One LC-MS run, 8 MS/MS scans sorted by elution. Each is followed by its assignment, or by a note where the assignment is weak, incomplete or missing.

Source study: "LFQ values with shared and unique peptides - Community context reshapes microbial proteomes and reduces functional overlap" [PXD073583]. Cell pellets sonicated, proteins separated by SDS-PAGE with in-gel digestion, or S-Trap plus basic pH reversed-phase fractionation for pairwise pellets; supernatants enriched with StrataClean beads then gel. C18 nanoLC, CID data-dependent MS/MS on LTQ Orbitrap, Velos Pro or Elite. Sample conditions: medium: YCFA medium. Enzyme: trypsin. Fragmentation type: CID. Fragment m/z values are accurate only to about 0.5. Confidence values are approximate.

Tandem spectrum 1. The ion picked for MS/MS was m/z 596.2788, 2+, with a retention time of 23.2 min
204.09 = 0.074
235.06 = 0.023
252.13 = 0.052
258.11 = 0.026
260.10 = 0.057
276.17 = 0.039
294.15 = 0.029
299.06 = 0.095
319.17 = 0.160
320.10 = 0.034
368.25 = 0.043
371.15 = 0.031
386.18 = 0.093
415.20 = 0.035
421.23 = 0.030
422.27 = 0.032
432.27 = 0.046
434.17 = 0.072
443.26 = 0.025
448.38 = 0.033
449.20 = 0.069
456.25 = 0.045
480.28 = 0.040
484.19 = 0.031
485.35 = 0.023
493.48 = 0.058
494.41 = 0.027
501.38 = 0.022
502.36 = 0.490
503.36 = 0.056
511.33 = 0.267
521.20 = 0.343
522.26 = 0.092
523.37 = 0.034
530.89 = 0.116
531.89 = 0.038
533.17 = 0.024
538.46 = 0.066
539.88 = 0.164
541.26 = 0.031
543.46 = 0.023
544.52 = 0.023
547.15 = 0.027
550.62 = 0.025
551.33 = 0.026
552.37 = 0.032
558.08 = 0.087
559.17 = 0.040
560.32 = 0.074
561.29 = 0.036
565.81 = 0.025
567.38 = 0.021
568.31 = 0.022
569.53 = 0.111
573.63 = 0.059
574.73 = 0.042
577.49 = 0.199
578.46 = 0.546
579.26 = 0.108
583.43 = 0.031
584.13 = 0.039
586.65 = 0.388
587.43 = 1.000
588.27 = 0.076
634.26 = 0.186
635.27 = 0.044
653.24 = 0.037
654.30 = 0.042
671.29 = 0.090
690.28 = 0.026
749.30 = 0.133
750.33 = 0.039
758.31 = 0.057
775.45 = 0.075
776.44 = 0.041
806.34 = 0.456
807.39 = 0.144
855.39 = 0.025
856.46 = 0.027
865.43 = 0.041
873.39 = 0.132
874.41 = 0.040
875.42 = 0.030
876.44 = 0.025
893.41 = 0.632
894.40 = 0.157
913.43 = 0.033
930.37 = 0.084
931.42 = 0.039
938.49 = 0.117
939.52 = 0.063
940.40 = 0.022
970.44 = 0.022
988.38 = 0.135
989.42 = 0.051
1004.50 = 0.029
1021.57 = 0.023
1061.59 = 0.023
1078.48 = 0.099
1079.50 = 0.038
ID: LGQSGDISDN[Deamidated]GK - 99%
Matched intensity: 60%
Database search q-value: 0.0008
Fragment annotation:
ion	m/z
y2	204.09
b3	299.06
y3	319.17
b4-H2O	368.25
b4	386.18
a5	415.20
y4	434.17
b5	443.26
y10-H2O²⁺	502.36
y10²⁺	511.33
y5	521.20
y5 13C	522.26
y11-H2O²⁺	530.89
y11²⁺	539.88
b6-NH3	541.26
precursor-H2O²⁺	587.43
y6	634.26
y6 13C	635.27
b7-H2O	653.24
b7-NH3	654.30
b7	671.29
y7	749.30
y7 13C	750.33
b8	758.31
y8	806.34
y8 13C	807.39
b9-H2O	855.39
b9	873.39
b9 13C	874.41
y9	893.41
y9 13C	894.40
b10-H2O	970.44
b10	988.38
b10 13C	989.42
y11	1078.48
y11 13C	1079.50

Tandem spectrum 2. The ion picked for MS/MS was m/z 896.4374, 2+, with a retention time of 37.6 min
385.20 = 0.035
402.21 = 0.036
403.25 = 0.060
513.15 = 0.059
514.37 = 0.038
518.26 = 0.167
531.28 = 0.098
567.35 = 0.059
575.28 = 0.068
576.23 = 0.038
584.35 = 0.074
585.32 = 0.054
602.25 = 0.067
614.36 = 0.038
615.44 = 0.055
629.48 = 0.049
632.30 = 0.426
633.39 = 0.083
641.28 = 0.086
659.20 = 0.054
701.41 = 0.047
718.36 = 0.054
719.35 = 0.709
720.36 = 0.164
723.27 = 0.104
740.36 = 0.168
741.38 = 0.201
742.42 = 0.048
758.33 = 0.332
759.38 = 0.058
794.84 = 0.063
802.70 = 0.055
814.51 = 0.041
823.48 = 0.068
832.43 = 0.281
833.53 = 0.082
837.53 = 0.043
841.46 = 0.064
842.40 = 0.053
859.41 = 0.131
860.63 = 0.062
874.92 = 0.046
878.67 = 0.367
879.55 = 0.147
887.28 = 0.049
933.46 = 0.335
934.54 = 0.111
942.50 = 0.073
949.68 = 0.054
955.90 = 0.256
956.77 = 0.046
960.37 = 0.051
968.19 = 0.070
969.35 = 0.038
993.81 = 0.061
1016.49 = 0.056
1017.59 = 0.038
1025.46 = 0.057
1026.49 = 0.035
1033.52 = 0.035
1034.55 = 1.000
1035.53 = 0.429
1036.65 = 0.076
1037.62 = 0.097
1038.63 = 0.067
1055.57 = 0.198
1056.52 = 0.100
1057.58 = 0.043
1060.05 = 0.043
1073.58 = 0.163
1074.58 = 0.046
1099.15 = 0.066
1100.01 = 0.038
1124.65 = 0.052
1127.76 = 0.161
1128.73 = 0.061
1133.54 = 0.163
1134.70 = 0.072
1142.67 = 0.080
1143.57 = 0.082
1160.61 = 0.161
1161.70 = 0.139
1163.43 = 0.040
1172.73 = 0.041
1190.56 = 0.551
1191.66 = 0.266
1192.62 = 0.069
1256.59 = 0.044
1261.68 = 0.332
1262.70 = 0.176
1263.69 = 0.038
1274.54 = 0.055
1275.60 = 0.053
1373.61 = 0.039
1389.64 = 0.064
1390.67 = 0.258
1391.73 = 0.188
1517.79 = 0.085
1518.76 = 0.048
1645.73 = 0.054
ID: TSNVEAGVTTLSGGN[Deamidated]QQK - 95%
Matched intensity: 74%
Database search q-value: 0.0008
Fragment annotation:
ion	m/z
b4	402.21
y3	403.25
b5-H2O	513.15
y4	518.26
b5	531.28
y11²⁺	567.35
y5	575.28
b6-H2O	584.35
b6	602.25
y6-H2O	614.36
y6	632.30
y6 13C	633.39
b7-H2O	641.28
y7-H2O	701.41
y7	719.35
y7 13C	720.36
b8-H2O	740.36
b8-NH3	741.38
b8-NH3 13C	742.42
b8	758.33
b8 13C	759.38
y8-H2O	814.51
y8	832.43
y8 13C	833.53
b9-H2O	841.46
b9	859.41
y9	933.46
y9 13C	934.54
b10-H2O	942.50
b10	960.37
y10-H2O	1016.49
y10	1034.55
y10 13C	1035.53
b11-H2O	1055.57
b11	1073.58
b11 13C	1074.58
y11	1133.54
y11 13C	1134.70
b12-H2O	1142.67
b12-NH3	1143.57
b12	1160.61
b12 13C	1161.70
y12	1190.56
y12 13C	1191.66
b14-H2O	1256.59
y13	1261.68
y13 13C	1262.70
b14	1274.54
b14 13C	1275.60
y14-NH3	1373.61
b15	1389.64
y14	1390.67
y14 13C	1391.73
b16	1517.79
b16 13C	1518.76
b17	1645.73

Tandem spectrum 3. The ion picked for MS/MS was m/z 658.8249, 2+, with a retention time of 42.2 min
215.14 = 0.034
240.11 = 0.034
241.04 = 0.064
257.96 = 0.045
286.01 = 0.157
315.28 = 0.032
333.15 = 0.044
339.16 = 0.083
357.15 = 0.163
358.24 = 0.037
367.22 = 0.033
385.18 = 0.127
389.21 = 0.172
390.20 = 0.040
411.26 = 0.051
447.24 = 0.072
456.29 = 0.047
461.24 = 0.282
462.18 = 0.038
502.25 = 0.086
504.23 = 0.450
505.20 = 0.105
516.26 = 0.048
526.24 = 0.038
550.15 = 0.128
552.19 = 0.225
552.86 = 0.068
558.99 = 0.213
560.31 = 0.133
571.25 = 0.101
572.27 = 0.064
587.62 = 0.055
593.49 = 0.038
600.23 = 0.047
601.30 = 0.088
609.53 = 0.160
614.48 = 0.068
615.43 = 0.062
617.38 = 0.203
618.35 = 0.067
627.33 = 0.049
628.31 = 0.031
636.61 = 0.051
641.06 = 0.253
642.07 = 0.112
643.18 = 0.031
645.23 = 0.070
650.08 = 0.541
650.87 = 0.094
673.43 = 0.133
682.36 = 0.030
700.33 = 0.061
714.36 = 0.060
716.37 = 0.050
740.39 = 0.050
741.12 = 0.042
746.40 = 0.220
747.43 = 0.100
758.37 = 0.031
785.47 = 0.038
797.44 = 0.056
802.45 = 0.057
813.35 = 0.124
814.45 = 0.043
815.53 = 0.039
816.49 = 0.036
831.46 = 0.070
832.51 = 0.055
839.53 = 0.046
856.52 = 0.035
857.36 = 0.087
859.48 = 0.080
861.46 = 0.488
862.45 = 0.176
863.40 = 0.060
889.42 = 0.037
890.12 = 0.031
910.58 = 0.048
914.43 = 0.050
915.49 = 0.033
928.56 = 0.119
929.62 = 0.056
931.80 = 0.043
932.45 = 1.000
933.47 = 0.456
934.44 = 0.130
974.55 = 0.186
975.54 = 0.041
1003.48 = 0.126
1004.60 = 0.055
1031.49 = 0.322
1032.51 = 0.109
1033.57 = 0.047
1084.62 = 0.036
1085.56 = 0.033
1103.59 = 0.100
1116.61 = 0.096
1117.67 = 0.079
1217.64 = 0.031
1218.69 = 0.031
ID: VN[Deamidated]AVADELGNTGR - 90%
Matched intensity: 52%
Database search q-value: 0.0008
Fragment annotation:
ion	m/z
b3	286.01
y3	333.15
a4	357.15
b4-H2O	367.22
b4	385.18
y4	447.24
b5	456.29
y5	504.23
y5 13C	505.20
y10²⁺	516.26
b6	571.25
y12²⁺	609.53
y6	617.38
y6 13C	618.35
precursor-H2O²⁺	650.08
b7-H2O	682.36
b7	700.33
y7	746.40
y7 13C	747.43
b8	813.35
b8 13C	814.45
y8	861.46
y8 13C	862.45
y9-H2O	914.43
y9	932.45
y9 13C	933.47
y10	1031.49
y10 13C	1032.51
y11-H2O	1084.62
y12	1217.64

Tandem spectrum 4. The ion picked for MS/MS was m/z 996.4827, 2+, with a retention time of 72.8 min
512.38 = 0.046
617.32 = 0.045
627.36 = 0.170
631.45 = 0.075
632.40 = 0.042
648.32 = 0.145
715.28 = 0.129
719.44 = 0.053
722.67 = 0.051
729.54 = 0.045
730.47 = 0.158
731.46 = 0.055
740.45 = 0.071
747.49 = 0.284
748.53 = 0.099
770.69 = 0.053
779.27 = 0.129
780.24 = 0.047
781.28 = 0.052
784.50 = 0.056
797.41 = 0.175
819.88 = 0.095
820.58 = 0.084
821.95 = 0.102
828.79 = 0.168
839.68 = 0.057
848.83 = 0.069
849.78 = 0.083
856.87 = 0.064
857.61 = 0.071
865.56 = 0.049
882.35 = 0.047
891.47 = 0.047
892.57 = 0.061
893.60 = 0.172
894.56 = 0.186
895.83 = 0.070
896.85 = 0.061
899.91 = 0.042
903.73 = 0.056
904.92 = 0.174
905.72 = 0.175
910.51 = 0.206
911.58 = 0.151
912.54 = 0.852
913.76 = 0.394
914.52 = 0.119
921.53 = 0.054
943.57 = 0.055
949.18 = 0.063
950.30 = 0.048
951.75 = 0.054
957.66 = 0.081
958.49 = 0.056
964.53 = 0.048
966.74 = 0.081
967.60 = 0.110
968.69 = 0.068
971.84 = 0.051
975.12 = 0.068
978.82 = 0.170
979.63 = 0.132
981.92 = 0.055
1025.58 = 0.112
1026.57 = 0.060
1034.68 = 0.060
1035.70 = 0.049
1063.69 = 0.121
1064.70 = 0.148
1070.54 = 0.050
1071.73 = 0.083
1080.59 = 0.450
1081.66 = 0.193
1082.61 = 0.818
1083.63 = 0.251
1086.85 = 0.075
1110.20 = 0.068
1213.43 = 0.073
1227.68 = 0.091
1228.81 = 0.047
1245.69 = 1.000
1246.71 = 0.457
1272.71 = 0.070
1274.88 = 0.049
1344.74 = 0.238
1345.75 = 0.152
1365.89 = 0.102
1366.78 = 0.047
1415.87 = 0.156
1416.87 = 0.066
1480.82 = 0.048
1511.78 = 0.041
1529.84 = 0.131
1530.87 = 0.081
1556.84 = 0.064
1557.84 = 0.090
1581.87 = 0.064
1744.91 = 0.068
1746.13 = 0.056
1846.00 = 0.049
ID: DAYINAVYGLN[Deamidated]GIDTYTK - 95%
Matched intensity: 62%
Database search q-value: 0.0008
Fragment annotation:
ion	m/z
y4	512.38
y5	627.36
b6-NH3	631.45
b6	648.32
a7	719.44
b7-H2O	729.54
b7-NH3	730.47
b7-NH3 13C	731.46
y6	740.45
b7	747.49
b7 13C	748.53
y7	797.41
y15²⁺	821.95
b8-H2O	892.57
b8-NH3	893.60
y8-H2O or y16-H2O²⁺	894.56
b8	910.51
b8 13C	911.58
y8	912.54
b9	967.60
b9 13C	968.69
y9	1025.58
y9 13C	1026.57
b10	1080.59
b10 13C	1081.66
y10	1082.61
y10 13C	1083.63
y11-H2O	1227.68
y11-H2O 13C	1228.81
y11	1245.69
y11 13C	1246.71
y12	1344.74
y12 13C	1345.75
y13	1415.87
y13 13C	1416.87
b14	1480.82
y14-H2O	1511.78
y14	1529.84
y14 13C	1530.87
b15	1581.87
b16	1744.91
b17	1846.00

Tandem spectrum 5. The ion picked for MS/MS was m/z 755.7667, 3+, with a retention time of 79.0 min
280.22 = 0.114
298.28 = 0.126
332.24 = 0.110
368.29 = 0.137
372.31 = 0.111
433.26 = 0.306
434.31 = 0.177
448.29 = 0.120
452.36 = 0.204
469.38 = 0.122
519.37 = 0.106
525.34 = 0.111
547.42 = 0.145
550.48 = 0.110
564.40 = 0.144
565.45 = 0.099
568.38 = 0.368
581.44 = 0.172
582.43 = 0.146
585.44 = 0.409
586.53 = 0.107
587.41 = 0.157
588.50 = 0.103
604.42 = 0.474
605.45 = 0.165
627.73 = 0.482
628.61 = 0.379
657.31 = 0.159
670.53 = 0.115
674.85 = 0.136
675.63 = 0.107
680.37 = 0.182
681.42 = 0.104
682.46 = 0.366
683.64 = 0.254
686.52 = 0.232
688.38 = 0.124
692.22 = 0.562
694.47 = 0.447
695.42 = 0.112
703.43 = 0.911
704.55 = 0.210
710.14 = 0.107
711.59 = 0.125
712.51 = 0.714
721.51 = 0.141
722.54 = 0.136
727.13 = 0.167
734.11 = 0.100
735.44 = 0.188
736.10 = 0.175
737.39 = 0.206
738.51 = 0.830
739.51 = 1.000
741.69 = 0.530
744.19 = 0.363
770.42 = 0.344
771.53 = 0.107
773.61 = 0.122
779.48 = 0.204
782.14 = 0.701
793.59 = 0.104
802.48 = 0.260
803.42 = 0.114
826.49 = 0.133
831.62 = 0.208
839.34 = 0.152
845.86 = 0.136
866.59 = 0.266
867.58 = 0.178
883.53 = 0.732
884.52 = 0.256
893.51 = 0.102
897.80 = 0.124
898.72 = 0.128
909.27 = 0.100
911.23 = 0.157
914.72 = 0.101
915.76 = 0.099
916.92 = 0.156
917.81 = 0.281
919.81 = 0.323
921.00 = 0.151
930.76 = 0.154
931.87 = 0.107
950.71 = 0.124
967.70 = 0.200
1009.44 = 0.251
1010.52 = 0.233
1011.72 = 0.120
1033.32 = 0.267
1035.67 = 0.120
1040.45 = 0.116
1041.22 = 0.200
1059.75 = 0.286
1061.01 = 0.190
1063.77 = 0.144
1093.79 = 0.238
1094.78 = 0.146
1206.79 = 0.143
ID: ISNINDILPLLEQVVK[Carbamyl]TGQK - 90%
Matched intensity: 29%
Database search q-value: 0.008
Fragment annotation:
ion	m/z
y3	332.24
y4	433.26
b10²⁺	547.42
y5	604.42
y5 13C	605.45
b6	657.31
y12²⁺	692.22
y6	703.43
y6 13C	704.55
b7	770.42
b7 13C	771.53
b14²⁺	782.14
y7	802.48
y7 13C	803.42
b15²⁺	831.62
b8	883.53
b8 13C	884.52
y16²⁺	919.81
y18²⁺	1033.32
b11	1206.79

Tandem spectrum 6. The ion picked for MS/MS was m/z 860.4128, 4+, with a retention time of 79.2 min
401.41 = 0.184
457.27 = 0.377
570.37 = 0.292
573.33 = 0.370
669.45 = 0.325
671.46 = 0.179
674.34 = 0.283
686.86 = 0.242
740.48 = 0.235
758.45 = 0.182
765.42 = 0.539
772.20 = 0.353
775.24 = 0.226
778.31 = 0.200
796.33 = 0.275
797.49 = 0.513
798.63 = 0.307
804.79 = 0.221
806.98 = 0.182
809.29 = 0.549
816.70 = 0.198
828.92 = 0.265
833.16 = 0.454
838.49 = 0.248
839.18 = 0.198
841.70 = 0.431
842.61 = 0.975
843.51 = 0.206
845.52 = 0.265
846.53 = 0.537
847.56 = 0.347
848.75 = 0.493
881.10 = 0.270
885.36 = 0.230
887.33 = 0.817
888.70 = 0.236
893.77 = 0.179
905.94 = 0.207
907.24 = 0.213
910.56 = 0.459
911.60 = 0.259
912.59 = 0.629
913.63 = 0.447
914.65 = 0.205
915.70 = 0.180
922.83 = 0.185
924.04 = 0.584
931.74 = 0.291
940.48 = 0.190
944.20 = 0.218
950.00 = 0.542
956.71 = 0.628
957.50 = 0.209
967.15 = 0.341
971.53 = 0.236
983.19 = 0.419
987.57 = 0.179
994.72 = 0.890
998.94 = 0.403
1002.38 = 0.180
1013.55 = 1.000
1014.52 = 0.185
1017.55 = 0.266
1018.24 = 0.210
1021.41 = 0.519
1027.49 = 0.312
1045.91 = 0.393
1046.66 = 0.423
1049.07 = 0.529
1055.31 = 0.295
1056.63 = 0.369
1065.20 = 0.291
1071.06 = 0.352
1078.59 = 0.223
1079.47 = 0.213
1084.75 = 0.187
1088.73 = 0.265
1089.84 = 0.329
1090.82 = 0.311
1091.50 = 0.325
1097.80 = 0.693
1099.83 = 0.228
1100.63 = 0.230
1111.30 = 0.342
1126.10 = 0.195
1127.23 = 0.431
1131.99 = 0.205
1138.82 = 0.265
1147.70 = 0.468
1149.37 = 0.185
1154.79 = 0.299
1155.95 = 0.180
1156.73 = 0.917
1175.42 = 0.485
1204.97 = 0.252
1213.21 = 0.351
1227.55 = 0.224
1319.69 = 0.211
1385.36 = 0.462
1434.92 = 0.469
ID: GGLMDVTSYDDAESAKDQLDSLLTDGAVIYFK with an M+1 precursor - 99%
Matched intensity: 25%
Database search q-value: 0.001
Fragment annotation:
ion	m/z
y3	457.27
y4	570.37
b6	573.33
y5	669.45
b7	674.34
y6	740.48
y7	797.49
y7 13C	798.63
y8	912.59
y8 13C	913.63
b19²⁺ or y18²⁺	998.94
y9	1013.55
y9 13C	1014.52
y28³⁺	1027.49
b20²⁺	1056.63
y29³⁺	1071.06
b22²⁺	1156.73
b23²⁺	1213.21
b27²⁺	1385.36
b28²⁺	1434.92

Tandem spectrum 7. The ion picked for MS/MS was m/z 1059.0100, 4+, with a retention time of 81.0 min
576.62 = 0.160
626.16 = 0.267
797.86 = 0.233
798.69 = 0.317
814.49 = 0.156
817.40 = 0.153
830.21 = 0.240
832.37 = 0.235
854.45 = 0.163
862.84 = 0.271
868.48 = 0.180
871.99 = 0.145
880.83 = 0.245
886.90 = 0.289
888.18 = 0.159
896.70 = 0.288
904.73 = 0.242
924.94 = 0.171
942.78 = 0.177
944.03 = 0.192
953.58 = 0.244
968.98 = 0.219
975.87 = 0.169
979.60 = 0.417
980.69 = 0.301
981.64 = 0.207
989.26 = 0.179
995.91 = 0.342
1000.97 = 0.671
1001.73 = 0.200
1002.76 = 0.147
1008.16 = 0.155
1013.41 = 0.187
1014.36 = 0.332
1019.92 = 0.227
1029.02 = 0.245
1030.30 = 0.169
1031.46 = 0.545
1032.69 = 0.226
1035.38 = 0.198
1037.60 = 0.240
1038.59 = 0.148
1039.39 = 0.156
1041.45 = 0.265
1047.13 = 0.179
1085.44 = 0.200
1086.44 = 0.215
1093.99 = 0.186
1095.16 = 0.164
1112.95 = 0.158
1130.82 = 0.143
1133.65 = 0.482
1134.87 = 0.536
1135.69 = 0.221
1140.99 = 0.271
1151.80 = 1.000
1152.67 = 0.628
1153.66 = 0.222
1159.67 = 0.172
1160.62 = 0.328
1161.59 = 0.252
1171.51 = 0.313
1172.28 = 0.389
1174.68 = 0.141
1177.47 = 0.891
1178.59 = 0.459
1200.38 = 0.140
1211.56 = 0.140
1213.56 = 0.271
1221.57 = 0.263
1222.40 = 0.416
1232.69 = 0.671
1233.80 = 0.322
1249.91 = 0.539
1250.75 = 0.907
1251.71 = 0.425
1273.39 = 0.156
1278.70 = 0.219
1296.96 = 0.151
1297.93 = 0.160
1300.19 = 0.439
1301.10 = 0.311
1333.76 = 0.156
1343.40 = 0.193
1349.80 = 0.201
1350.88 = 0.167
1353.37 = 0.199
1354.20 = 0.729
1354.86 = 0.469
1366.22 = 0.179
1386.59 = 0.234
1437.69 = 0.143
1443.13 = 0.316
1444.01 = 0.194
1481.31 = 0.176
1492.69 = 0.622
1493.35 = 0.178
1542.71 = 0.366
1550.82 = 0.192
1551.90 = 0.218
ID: DYYENEAYEPYIQLYNQYLANLLVVN[Deamidated]GFTQEEAVR - 70% / DYYENEAYEPYIQLYN[Deamidated]QYLANLLVVNGFTQEEAVR - 5%
The doubt is over which residue is modified.
Fragment annotation (best match):
ion	m/z
y10²⁺	576.62
b6 or y7-H2O	814.49
y7	832.37
y8	979.60
y8 13C	980.69
y10	1151.80
y10 13C	1152.67
b9	1177.47
b9 13C	1178.59
y11	1250.75
y11 13C	1251.71
y12	1349.80
y12 13C	1350.88
b11	1437.69
b23²⁺	1443.13
b24²⁺	1492.69
b12	1550.82
b12 13C	1551.90

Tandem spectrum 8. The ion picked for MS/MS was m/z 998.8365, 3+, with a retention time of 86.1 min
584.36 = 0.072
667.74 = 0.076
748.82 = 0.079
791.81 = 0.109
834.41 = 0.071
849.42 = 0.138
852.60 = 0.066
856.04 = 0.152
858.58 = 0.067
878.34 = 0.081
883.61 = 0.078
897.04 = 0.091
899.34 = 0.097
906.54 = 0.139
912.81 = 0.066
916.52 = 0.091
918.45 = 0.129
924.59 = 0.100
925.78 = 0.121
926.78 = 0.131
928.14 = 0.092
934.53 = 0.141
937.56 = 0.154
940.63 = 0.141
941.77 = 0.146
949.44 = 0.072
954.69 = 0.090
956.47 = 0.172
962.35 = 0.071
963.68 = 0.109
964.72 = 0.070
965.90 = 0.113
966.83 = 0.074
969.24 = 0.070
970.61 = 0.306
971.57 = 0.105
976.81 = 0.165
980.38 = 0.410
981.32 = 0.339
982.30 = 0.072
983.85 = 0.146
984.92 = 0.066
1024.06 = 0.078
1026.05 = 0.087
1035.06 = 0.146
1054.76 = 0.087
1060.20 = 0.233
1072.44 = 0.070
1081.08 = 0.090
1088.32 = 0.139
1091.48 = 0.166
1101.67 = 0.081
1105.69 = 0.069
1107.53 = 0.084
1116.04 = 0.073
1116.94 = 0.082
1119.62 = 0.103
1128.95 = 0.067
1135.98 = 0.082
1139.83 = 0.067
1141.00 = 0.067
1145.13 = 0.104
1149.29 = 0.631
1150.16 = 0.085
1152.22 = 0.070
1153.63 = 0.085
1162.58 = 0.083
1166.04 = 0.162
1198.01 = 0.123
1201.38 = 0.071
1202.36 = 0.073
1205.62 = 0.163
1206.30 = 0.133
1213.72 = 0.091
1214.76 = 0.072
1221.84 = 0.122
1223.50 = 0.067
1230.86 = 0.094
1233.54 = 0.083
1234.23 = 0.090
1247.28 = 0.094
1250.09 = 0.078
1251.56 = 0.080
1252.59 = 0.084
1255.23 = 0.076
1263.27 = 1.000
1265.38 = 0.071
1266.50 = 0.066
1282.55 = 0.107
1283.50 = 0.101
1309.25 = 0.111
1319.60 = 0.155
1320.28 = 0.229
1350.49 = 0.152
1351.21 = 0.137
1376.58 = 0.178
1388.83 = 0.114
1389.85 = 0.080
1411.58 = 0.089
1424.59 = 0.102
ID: ELLIDIDLEQDYAQLKEEVETSSGQK with an M+1 precursor - 99%
Matched intensity: 22%
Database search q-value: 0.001
Fragment annotation:
ion	m/z
b5	584.36
y16²⁺	906.54
y17²⁺	970.61
y18²⁺	1035.06
y19²⁺	1091.48
y20²⁺	1149.29
y21²⁺	1205.62
y22²⁺	1263.27
y23²⁺	1319.60